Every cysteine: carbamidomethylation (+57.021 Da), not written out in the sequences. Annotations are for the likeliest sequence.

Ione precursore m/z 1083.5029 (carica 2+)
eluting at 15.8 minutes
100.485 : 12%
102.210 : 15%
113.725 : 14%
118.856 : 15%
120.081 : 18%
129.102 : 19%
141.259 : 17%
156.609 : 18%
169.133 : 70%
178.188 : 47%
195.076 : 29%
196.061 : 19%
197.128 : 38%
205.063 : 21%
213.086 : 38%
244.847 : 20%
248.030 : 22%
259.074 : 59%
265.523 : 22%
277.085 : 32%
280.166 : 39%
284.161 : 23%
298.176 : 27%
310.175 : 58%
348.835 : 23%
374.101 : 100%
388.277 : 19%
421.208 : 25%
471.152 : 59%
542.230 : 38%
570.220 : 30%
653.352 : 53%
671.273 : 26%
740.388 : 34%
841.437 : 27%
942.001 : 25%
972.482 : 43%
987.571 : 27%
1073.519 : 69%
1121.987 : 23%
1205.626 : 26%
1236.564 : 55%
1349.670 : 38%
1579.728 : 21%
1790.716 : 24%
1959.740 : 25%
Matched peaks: [(310.175, "y2 +YK"), (653.352, "y5 +TLE"), (740.388, "y6 +S"), (841.437, "y7 +T"), (972.482, "y8 +M"), (1073.519, "y9 +T"), (1236.564, "y10 +Y"), (1349.670, "y11 +L"), (277.085, "b2 +EM(ox)"), (129.102, "y1-18"), (421.208, "y3-18"), (213.086, "b2-64"), (259.074, "b2-18"), (374.101, "b3-18"), (471.152, "b4-18"), (570.220, "b5-18"), (671.273, "b6-18"), (169.133, "internal PV-28"), (197.128, "internal PV"), (280.166, "internal PVT-18"), (298.176, "internal PVT")]
Best match: EM(ox)DPVTQLYTMTSTLEYK - 99%
Calculated mass: 2164.9908 Da
Precursor mass error: +0.2 ppm
Explained intensity: 63%
Bonds covered: 9 of 17
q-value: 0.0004
Observed mass: 2164.991 Da
Order taken from the database: E1-M2, D3-Q7, T14-E16, Y17-K18

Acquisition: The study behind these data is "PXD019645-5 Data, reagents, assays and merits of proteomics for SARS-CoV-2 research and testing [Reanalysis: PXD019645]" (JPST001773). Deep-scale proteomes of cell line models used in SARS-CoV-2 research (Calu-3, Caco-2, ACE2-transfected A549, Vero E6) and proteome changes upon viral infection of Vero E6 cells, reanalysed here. Peptides were generated by digestion with trypsin. Instrument for these spectra: Orbitrap Fusion Lumos.